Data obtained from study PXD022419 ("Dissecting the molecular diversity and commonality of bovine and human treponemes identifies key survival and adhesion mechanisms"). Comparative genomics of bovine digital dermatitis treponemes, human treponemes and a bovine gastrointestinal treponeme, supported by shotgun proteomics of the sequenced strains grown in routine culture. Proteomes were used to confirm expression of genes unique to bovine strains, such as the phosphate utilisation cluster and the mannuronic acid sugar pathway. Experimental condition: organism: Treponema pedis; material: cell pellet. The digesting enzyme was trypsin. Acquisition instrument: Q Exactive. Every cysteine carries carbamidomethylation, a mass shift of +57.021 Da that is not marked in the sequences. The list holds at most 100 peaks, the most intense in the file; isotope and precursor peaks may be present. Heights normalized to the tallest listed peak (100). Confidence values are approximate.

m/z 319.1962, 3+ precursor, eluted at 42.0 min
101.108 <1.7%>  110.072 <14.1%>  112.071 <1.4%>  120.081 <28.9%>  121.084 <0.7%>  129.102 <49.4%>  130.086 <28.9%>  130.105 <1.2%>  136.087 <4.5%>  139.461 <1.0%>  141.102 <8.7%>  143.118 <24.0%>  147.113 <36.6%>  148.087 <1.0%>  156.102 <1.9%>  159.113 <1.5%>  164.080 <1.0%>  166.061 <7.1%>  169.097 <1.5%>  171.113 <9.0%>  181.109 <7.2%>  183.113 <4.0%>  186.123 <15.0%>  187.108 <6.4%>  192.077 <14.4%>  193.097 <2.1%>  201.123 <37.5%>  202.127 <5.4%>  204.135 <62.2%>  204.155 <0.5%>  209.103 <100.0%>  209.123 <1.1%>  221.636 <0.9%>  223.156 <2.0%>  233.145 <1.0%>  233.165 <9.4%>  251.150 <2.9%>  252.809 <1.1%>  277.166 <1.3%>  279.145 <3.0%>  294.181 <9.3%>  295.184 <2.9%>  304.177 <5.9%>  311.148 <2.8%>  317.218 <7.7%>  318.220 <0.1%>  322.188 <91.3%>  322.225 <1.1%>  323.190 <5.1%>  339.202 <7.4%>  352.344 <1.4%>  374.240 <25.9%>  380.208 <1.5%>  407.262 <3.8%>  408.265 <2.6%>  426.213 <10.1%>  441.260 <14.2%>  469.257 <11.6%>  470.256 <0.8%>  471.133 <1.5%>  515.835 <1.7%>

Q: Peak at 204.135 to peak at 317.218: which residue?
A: Subtraction gives 113.083, which matches the residue mass of leucine or isoleucine (L/I) (113.084).

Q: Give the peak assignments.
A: y1 at 147.113 | y2 at 204.135 | y3 at 317.218 | y3²⁺ at 159.113 | y4 at 374.240 | b2 at 209.103 | b3 at 322.188 | b4 at 469.257 | y1-H2O at 129.102 | y1-NH3 at 130.086 | y2-H2O at 186.123 | y2-NH3 at 187.108 | b3-H2O at 304.177 | a2 at 181.109 | a4 at 441.260 | int IG-CO at 143.118 | int IG at 171.113 | int HL-CO at 223.156 | int HL at 251.150 | imm. K at 101.108 | imm. H at 110.072 | imm. F at 120.081 | imm. F+i at 121.084 | y1-H2O+i at 130.105 | y3+i at 318.220 | b3+i at 323.190 | b4+i at 470.256

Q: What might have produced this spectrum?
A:
- AHLFIGLGK | confident

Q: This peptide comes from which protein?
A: Probable cytosol aminopeptidase (pepA, S5ZYP5, Treponema pedis), residues 52 to 60.

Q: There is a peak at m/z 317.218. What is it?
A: m/z 317.218 is due to y3, that is, the last 3 residues (LGK), charge 1+.

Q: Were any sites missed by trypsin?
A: No.

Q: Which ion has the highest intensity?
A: m/z 209.103 is labelled b2, which refers to the first 2 residues (AH), charge 1+.